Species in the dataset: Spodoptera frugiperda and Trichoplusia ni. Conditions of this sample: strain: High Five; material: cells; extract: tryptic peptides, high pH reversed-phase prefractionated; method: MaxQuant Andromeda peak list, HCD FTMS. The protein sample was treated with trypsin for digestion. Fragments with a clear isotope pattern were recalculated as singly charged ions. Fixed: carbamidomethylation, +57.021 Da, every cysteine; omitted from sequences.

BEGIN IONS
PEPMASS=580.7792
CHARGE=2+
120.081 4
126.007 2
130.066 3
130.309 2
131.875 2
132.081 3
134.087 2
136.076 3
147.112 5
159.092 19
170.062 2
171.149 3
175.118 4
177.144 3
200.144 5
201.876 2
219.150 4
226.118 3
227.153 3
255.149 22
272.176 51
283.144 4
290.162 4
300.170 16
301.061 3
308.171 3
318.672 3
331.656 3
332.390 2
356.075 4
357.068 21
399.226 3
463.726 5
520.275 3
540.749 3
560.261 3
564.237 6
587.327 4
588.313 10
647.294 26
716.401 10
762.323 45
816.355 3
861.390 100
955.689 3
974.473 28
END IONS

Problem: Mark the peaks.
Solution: 175.118 y(1)+ +R, 272.176 y(2)+ +P, 560.261 y(4)+ +QC, 647.294 y(5)+ +S, 762.323 y(6)+ +D, 861.390 y(7)+ +V, 974.473 y(8)+ +L, 300.170 b(2)+ +WL, 255.149 y(2)-NH3+, 159.092 imm(W)

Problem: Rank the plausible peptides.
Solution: WLVDSQCPR (prob. 0.99)

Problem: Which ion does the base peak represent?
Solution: Peak at m/z 861.390, assigned y(7)+: the last 7 residues (VDSQCPR), charge 1+.

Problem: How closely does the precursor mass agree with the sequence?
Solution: That is an error of -0.5 ppm, since the calculated m/z is 580.7795.

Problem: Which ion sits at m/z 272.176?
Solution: Ion y(2)+ is the peak at m/z 272.176: the last 2 residues (PR), charge 1+.